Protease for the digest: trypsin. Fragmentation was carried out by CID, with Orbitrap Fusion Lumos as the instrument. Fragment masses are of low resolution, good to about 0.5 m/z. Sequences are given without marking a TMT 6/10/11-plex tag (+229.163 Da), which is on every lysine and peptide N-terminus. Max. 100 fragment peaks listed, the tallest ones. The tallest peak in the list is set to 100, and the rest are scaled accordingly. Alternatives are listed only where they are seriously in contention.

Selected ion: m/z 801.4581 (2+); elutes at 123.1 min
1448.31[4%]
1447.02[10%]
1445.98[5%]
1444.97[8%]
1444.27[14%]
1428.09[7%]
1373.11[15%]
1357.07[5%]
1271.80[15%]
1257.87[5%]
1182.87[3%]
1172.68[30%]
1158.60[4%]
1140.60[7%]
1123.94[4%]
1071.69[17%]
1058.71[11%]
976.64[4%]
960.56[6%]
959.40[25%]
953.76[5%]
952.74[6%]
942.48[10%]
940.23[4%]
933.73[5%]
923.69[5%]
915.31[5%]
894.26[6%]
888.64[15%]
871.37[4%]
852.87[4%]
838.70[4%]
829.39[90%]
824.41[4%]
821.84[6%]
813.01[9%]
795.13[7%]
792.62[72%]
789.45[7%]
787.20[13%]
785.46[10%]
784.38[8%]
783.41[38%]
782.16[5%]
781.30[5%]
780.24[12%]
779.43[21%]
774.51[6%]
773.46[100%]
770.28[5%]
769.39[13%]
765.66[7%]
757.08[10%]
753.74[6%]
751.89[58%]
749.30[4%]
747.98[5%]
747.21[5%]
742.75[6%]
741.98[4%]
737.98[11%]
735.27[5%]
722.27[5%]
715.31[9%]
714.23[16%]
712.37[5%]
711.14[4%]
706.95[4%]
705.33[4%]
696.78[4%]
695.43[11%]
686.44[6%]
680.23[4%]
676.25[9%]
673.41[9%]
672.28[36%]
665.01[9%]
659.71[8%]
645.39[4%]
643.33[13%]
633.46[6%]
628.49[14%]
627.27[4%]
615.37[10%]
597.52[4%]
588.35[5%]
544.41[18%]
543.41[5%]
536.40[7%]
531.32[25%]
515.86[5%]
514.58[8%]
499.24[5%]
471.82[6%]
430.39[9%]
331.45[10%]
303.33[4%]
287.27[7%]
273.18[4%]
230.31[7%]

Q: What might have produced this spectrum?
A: TVNVADIESVVAR, 0.99

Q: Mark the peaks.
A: 303.33 = a1, 430.39 = b2, 531.32 = y5, 544.41 = b3, 615.37 = a4, 643.33 = b4, 686.44 = a5, 714.23 = b5, 715.31 = b5 iso1, 773.46 = y7, 774.51 = y7 iso1, 792.62 = p-H2O++, 829.39 = b6, 888.64 = y8, 942.48 = b7, 959.40 = y9, 960.56 = y9 iso1, 1058.71 = y10, 1071.69 = b8, 1140.60 = b9-H2O, 1158.60 = b9, 1172.68 = y11, 1257.87 = b10, 1271.80 = y12

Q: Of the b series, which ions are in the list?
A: b2, b3, b4, b5, b6, b7, b8, b9 and b10.

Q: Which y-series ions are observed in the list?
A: y5, y7, y8, y9, y10, y11 and y12.